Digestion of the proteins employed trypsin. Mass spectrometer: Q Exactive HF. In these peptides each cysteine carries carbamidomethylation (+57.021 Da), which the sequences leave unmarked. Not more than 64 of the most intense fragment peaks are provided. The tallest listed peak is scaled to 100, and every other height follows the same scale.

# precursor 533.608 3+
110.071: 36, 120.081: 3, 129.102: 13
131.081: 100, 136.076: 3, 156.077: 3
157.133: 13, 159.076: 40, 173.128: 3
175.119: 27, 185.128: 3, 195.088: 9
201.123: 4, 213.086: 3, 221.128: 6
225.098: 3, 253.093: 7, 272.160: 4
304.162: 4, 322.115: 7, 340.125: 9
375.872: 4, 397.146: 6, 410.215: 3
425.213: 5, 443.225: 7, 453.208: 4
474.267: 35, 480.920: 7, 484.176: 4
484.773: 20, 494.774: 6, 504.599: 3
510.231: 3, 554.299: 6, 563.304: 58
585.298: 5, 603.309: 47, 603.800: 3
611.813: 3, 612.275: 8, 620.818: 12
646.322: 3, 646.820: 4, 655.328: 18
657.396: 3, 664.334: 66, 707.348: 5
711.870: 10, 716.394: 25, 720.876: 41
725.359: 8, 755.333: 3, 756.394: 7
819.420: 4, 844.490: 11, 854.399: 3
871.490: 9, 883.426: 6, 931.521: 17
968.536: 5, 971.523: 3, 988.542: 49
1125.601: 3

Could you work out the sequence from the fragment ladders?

The precursor sits at m/z 533.608 with charge 3+, so the neutral mass is 1597.802 Da.

y ions in order from the C-terminus, measured from water plus a proton (19.018):
y1 175.119: +156.101 = R
y2 304.162: +129.043 = E
y4 474.267: +170.105 = possibly A + V, or G + L/I
y5 603.309: +129.042 = E
y6 716.394: +113.085 = L/I
y7 844.490: +128.096 = K
y8 931.521: +87.031 = S
y9 988.542: +57.021 = G
y10 1125.601: +137.059 = H
Between the last y ion and the whole peptide (MH+): 473.21 = a stretch that the mass alone does not identify

b ions: N-terminus first, starting mass one proton (1.007):
b2 159.076: +158.069 = possibly A + S, or G + T
b3 272.160: +113.084 = L/I
b ion 755.333: +483.173 = a stretch that the mass alone does not identify
b ion 883.426: +128.093 = K

Joining the ladders at b 272.160 and y 1125.601: 202.06 = possibly D + S

Partial sequence: [158.069 Da]L[202.06 Da]HGSKLE[170.105 Da]ER. Each L may be isoleucine.

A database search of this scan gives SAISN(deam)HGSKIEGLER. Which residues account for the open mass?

SA weighs 158.069, for the gap of 158.069.
SN(deam) weighs 202.059, for the gap of 202.06.
GL weighs 170.106, for the gap of 170.105.
The peptide's calculated mass is 1597.806 Da.

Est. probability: 0.99
Annotation: 175.119: y1, 304.162: y2, 474.267: y4, 603.309: y5, 716.394: y6, 844.490: y7, 931.521: y8, 988.542: y9, 494.774: y9²⁺, 1125.601: y10, 563.304: y10²⁺, 620.818: y11²⁺, 664.334: y12²⁺, 443.225: y12³⁺, 720.876: y13²⁺, 480.920: y13³⁺, 756.394: y14²⁺, 504.599: y14³⁺, 159.076: b2, 272.160: b3, 755.333: b8, 883.426: b9, 585.298: y5-H2O, 971.523: y9-NH3, 554.299: y10-H2O²⁺, 611.813: y11-H2O²⁺, 655.328: y12-H2O²⁺, 711.870: y13-H2O²⁺, 131.081: a2, 157.133: AI-CO internal, 173.128: IS-CO internal, 185.128: AI internal, 195.088: HG internal, 201.123: IS internal, 225.098: N(deam)H-CO internal, 253.093: N(deam)H internal, 322.115: SN(deam)H-H2O internal, 340.125: SN(deam)H internal, 397.146: SN(deam)HG internal, 410.215: HGSK internal, 453.208: ISN(deam)H internal, 110.071: immonium H